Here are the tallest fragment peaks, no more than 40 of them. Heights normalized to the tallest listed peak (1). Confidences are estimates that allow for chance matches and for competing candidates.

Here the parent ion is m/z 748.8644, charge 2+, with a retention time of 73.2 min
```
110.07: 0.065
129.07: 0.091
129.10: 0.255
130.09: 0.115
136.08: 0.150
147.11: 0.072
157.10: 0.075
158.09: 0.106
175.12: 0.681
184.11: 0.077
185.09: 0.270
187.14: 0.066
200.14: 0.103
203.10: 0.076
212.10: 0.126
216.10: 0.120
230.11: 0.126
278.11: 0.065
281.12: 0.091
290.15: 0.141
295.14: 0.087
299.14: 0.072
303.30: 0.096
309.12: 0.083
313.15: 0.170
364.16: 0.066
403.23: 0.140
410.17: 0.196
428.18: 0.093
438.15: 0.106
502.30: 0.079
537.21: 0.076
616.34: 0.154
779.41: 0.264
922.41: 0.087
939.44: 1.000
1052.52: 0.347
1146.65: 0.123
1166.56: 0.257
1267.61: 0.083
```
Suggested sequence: GATTNIC(cam)YNVLDR - 99%
Modified residues: carbamidomethylation on C7 | Elemental formula: C62H101N19O22S | Bonds covered: 11 of 12 | Observed mass: 1495.714 Da
Explained peaks:
175.12  y1 +R
290.15  y2 +D
403.23  y3 +L
502.30  y4 +V
616.34  y5 +N
779.41  y6 +Y
939.44  y7 +C(cam)
1052.52  y8 +I
1166.56  y9 +N
1267.61  y10 +T
129.07  b2 +GA
230.11  b3 +T
158.09  y1-NH3
922.41  y7-NH3
212.10  b3-H2O
313.15  b4-H2O
428.18  b5-NH3
185.09  int. TT-H2O
203.10  int. TT
216.10  int. TN
278.11  int. YN
438.15  int. C(cam)YN
537.21  int. C(cam)YNV
136.08  imm Y

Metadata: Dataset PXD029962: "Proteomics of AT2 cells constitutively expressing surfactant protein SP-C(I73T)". The sample was taken from Mus musculus. Experimental condition: strain: C57BL/6J; material: isolated lung alveolar type 2 cells; genotype: Sftpc I73T knock-in with Emc3 deletion in AT2 cells (I73T/CreERT;Emc3 flox/flox). Digestion: trypsin. The instrument was Q Exactive HF, and the fragmentation method was HCD.